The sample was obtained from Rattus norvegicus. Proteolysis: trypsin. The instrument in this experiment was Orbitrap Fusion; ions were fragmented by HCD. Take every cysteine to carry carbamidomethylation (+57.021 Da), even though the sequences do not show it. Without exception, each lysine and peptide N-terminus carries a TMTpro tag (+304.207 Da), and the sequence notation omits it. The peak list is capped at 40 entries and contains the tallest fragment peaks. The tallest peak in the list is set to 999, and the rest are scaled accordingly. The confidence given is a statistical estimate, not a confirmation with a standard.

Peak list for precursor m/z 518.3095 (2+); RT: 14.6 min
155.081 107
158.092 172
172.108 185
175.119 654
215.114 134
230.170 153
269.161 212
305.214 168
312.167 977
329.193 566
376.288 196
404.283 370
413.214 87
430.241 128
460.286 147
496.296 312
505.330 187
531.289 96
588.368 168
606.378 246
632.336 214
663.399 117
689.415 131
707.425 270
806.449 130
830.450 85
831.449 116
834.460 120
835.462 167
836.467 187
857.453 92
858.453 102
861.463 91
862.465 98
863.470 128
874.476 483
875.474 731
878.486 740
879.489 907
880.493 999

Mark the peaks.
y1 = 175.119, y3 = 329.193, y4 = 430.241, y5 = 531.289, y6 = 632.336, b1 = 404.283, b2 = 505.330, b3 = 606.378, b4 = 707.425, y1-NH3 = 158.092, y2-NH3 = 215.114, y3-NH3 = 312.167, y4-NH3 = 413.214, b3-H2O = 588.368, b4-H2O = 689.415, a1 = 376.288, internal PG = 155.081, tag ion = 305.214

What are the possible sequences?
VTTTPGR
Certainty: near certain, 98%

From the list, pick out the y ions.
y1, y3, y4, y5 and y6.